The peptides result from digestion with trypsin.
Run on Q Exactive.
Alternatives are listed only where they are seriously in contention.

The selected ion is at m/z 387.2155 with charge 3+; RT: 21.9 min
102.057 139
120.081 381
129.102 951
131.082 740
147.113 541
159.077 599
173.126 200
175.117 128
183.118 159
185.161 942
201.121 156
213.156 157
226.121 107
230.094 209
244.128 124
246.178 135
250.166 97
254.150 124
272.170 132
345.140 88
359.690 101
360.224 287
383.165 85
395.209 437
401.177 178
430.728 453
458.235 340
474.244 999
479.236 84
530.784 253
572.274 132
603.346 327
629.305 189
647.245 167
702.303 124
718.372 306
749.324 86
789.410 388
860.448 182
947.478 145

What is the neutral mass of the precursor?
1158.625 Da, found by subtracting 1.00728 from the m/z and multiplying the difference by 3.

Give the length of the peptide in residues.
11 residues.

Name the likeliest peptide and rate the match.
  VLSAADKN[+0.9840]NVK, probability 0.90
  VLSAADKNN[+0.9840]VK, probability 0.10

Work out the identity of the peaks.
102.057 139 ?
120.081 381 ?
129.102 951 y(1)-H2O
131.082 740 int SA-CO
147.113 541 y(1)
159.077 599 int SA
173.126 200 ?
175.117 128 ?
183.118 159 ?
185.161 942 ?
201.121 156 ?
213.156 157 ?
226.121 107 ?
230.094 209 ?
244.128 124 int DK
246.178 135 ?
250.166 97 ?
254.150 124 ?
272.170 132 ?
345.140 88 int SAAD
359.690 101 y(6)^2
360.224 287 y(3)
383.165 85 ?
395.209 437 y(7)^2
401.177 178 ?
430.728 453 y(8)^2
458.235 340 ?
474.244 999 y(9)^2
479.236 84 ?
530.784 253 y(10)^2
572.274 132 ?
603.346 327 y(5)
629.305 189 ?
647.245 167 ?
702.303 124 ?
718.372 306 y(6)
749.324 86 ?
789.410 388 y(7)
860.448 182 y(8)
947.478 145 y(9)